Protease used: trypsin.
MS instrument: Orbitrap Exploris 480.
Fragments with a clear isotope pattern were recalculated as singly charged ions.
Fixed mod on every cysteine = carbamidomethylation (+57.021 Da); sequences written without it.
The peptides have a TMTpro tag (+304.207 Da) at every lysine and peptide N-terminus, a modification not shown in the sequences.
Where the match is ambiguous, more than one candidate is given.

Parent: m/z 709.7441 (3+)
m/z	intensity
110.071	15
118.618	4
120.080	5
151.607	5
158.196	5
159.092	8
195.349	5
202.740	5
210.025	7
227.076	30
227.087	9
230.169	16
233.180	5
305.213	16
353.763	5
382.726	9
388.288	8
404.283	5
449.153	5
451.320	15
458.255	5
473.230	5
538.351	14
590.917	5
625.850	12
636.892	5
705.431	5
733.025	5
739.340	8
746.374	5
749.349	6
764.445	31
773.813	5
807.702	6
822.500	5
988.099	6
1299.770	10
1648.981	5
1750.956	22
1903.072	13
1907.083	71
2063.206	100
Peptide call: DM(ox)LRPAVFIPESK
Match probability: 90%
Alternatives: n/a
PTMs: oxidation on M2
Calculated mass: 2126.2055 Da
Bonds covered: 4 of 12
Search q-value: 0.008
Assignments:
ion	m/z
imm. F	120.080
cleaved tag	305.213
y4²⁺	382.726
y1	451.320
b5-H2O²⁺	458.255
y2	538.351
b8²⁺	625.850
y4	764.445
b9-CH4SO	1299.770